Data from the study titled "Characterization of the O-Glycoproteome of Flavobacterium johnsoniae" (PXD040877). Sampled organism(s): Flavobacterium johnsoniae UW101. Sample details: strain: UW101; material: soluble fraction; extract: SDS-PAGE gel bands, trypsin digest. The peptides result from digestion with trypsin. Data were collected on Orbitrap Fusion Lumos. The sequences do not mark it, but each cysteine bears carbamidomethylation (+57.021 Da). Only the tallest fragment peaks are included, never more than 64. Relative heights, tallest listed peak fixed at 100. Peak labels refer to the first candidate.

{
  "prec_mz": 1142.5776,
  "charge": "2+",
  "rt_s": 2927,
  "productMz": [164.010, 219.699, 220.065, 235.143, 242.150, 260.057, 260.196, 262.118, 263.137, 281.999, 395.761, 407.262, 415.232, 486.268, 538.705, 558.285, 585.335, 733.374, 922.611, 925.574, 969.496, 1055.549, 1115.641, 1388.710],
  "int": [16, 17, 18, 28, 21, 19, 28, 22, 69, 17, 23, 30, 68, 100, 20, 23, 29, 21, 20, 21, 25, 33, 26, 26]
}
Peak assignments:
- y2 +LK, 260.196
- y3 +F, 407.262
- y10, 1055.549
- b2 +VY, 263.137
- b6, 733.374
- b8 +VH, 969.496
- a2, 235.143
Best hit: VYIIDEVHM[Oxidation]LSSAAFNAFLK, 90%
Modified residues: oxidation on M9
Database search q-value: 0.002
Residues the ladder does not order: V1-Y2, I3-E6, V7-H8, M9-L10, S11-A17, L19-K20